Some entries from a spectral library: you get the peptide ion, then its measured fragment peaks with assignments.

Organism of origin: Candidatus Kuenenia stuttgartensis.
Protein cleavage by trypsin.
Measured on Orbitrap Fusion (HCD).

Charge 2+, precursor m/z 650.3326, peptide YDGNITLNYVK
120.082=3 / 122.723=2 / 122.881=4 / 129.103=7 <y1-H2O> / 130.087=6 <y1-NH3> / 130.275=2 / 130.441=4 / 136.077=100 <Imm-Y> /
138.716=2 / 138.721=4 / 147.114=12 <y1> / 147.810=3 / 147.816=3 / 147.820=3 / 157.829=3 / 157.834=3 /
157.840=2 / 168.691=2 / 168.894=2 / 168.901=3 / 168.907=2 / 171.150=3 / 172.073=5 <GN internal> / 173.472=4 /
175.120=4 / 178.054=11 / 181.174=3 / 194.843=3 / 199.182=2 / 200.141=3 <NI-CO internal> / 207.114=7 / 209.862=3 /
210.027=6 / 210.118=3 / 210.144=2 / 215.140=4 <IT internal> / 226.990=3 / 227.264=2 / 228.136=4 <NI internal> / 233.093=22 /
246.182=10 <y2> / 246.296=3 / 246.618=3 / 250.120=4 <NY-CO internal> / 251.104=29 <a2> / 268.371=3 / 268.518=3 / 278.115=5 <NY internal> /
279.099=34 <b2> / 287.100=8 <DGN internal> / 290.115=3 / 293.403=3 / 293.483=3 / 308.126=15 <a3> / 322.009=2 / 322.100=3 /
329.184=10 <NIT internal> / 331.094=3 / 336.121=15 <b3> / 356.195=4 / 372.190=2 / 377.184=5 <NYV internal> / 387.132=8 / 391.200=7 <LNY internal> /
405.143=11 / 409.247=12 <y3> / 422.170=3 <a4> / 432.154=5 <b4-H2O> / 433.138=9 <b4-NH3> / 450.164=14 <b4> / 464.252=6 / 482.738=3 /
492.247=10 <TLNY internal> / 500.216=4 / 506.263=5 <y4-NH3> / 518.227=8 / 523.290=23 <y4> / 535.254=5 <a5> / 563.249=4 <b5> / 573.305=3 /
574.291=3 / 591.317=4 / 629.260=3 / 636.375=26 <y5> / 689.339=4 / 737.423=74 <y6> / 759.370=3 <b7-H2O> / 776.397=3 /
817.400=11 / 850.508=23 <y7> / 874.400=3 <b8-NH3> / 891.424=3 <b8> / 964.469=12 / 964.550=9 <y8> / 1004.546=8 <y9-NH3> / 1021.573=41 <y9> /
1100.507=3 / 1101.509=3 / 1119.574=7 <y10-NH3> / 1136.600=26 <y10>
Confidence: 0.99